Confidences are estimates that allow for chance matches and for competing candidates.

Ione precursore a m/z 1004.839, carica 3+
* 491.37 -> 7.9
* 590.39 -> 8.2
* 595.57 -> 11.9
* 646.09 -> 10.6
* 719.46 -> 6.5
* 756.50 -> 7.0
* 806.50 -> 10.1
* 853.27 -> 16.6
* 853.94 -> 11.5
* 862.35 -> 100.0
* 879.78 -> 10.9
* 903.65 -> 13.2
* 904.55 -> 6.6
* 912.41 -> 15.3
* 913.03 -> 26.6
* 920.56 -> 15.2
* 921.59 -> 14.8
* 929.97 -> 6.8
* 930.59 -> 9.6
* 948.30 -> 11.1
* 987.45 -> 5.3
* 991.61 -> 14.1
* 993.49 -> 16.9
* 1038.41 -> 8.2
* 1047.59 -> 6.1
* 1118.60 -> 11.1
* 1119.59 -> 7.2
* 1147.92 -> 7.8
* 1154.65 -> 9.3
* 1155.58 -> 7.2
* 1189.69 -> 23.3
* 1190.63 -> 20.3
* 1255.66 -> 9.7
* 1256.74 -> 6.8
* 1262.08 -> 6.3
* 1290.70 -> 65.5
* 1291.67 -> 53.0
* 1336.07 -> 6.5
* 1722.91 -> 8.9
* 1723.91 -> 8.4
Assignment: (+229.16)-LPNSDFSQATPNQQTYANSEVDK(+229.16)
P(correct): 99%
Modified residues: a TMT 6/10/11-plex tag on the N-terminus and a TMT 6/10/11-plex tag on K23
Explained intensity: 80%
Bonds covered: 13 of 22
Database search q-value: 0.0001
Source protein: Histone-lysine N-methyltransferase 2C (KMT2C, Q8NEZ4)
Protein positions: 3684-3706
Taxon: Homo sapiens
Observed mass: 3011.495 Da
Order not shown by the fragments: P2-D5, F6-Q8, P11-Q14, D22-K23
Identified fragments: 862.35 -> y(13)++ | 1290.70 -> b(10)+ | 1291.67 -> b(10)+ isotope | 1189.69 -> b(9)+ | 1190.63 -> b(9)+ isotope | 912.41 -> y(14)++ | 920.56 -> y(6)+ | 991.61 -> y(7)+ | 903.65 -> b(6)+ or y(14)-H2O++ | 595.57 -> b(9)++ | 1118.60 -> b(8)+ | 948.30 -> y(15)++ | 879.78 -> b(14)++ | 646.09 -> b(10)++ | 806.50 -> y(5)+ | 1255.66 -> y(9)+ | 1154.65 -> y(8)+ | 1722.91 -> y(13)+ | 1723.91 -> y(13)+ isotope | 590.39 -> y(3)+ | 491.37 -> y(2)+ | 1147.92 -> b(19)++ | 1119.59 -> b(8)+ isotope | 1155.58 -> y(8)+ isotope | 756.50 -> b(5)+ | 1256.74 -> y(9)+ isotope | 929.97 -> b(15)++ | 719.46 -> y(4)+ | 1336.07 -> y(22)++ | 1262.08 -> b(21)++

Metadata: The sample analysed here came from Homo sapiens. The study develops small-molecule molecular glues that reprogram the CRL4-CRBN E3 ligase to degrade the Treg transcription factor Helios. Global proteomics in Jurkat cells treated with DMSO (triplicate) or 1 µM of compound ALV1 or ALV2 for 4 hours assesses degradation selectivity, with all conditions multiplexed in one TMT 11-plex pool analysed as 24 fractions. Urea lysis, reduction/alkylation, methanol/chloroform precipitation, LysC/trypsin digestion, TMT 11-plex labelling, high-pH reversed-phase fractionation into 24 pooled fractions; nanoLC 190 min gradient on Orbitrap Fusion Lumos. The proteins underwent trypsin digestion. The spectra come from Orbitrap Fusion Lumos, and fragmentation was by CID. Expect fragment mass errors of up to 0.5 m/z.